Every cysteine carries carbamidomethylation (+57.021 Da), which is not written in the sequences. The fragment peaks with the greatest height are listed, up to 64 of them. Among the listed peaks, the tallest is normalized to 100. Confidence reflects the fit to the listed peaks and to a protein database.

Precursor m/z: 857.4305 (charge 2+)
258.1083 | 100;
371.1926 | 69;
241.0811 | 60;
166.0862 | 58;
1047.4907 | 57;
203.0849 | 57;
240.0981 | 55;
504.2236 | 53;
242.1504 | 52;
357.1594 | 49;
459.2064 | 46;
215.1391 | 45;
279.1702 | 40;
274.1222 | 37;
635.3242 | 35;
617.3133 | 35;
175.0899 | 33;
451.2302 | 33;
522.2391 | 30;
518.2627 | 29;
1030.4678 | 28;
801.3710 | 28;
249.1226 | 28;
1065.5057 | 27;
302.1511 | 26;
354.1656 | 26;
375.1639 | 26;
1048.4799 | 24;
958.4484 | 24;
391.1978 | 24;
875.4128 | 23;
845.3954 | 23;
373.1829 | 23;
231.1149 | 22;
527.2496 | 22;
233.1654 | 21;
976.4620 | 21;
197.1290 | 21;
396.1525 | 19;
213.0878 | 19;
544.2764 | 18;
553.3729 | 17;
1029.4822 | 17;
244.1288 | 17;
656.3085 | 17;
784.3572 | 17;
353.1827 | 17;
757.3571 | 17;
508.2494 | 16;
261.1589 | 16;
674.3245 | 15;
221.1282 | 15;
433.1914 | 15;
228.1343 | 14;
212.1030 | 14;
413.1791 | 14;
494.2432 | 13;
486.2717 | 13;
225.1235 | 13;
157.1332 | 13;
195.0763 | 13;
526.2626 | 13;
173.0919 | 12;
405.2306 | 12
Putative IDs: {"MAATFIGNSTAIQELF": 0.99}
PTMs: none; Elemental formula: C77H120N18O24S; Theoretical neutral mass: 1712.8444 Da; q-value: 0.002; Precursor neutral mass: 1712.846 Da; Specificity: one end was not made by the enzyme
Ions assigned:
166.0862	y1
279.1702	y2
203.0849	b2
274.1222	b3
522.2391	b5
635.3242	b6
1065.5057	b11
261.1589	y2-H2O
518.2627	y4-H2O
357.1594	b4-H2O
504.2236	b5-H2O
617.3133	b6-H2O
875.4128	b9-H2O
976.4620	b10-H2O
1047.4907	b11-H2O
1048.4799	b11-NH3
175.0899	a2
494.2432	a5
244.1288	int. AAT
353.1827	int. IQE-H2O
371.1926	int. IQE
391.1978	int. AATF

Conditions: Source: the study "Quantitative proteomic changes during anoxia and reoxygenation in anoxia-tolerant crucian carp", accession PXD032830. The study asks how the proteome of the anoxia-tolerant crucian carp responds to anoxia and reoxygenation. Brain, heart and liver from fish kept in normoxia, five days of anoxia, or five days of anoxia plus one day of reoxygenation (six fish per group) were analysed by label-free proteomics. Recorded for this sample: organism: Carassius carassius. The digestion used trypsin. Recorded on Q Exactive.